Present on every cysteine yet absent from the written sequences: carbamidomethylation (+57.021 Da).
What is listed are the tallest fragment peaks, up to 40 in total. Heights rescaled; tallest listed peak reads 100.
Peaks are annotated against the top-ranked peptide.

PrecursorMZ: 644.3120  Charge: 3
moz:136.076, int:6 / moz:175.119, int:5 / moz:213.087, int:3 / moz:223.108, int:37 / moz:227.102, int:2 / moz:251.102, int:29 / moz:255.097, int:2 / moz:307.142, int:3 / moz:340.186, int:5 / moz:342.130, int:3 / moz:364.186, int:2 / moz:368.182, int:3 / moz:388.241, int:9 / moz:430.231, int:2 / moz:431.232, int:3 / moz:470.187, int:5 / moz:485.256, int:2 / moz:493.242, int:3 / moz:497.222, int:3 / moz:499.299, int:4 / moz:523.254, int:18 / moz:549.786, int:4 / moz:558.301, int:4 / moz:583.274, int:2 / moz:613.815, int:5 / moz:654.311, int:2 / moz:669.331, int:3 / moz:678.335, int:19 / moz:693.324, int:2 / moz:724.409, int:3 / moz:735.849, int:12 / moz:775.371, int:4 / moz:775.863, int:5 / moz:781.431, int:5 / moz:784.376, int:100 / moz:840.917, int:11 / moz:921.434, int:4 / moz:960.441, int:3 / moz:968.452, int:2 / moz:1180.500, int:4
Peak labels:
175.119	y1 +R
388.241	y3 +GR
493.242	y9²⁺
549.786	y10²⁺ +I
613.815	y11²⁺ +Q
678.335	y12²⁺ +E
735.849	y13²⁺ +D
784.376	y14²⁺ +P
523.254	y14³⁺
840.917	y15²⁺ +I
251.102	b2 +SY
364.186	b3 +I
485.256	y4-H2O
968.452	y9-NH3
669.331	y12-H2O²⁺
775.371	y14-H2O²⁺
775.863	y14-NH3²⁺
223.108	a2
213.087	internal PD
227.102	internal PE
342.130	internal PDE
470.187	internal PDEQ
583.274	internal PDEQI
654.311	internal PDEQIA
136.076	imm Y
Peptide call: SYIPDEQIAQGPEN[Deamidated]GRR
ID confidence: 0.80
Not ruled out: SYIPDEQIAQ[Deamidated]GPENGRR (prob. 0.20)
The peaks do not settle the modification site.
Protein match: Insulin-like growth factor 2 mRNA-binding protein 1 (IGF2BP1, Q9NZI8)
Location: 152-168
Species: Homo sapiens

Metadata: Sample source (organism): Homo sapiens. Note that fragmentation was by HCD.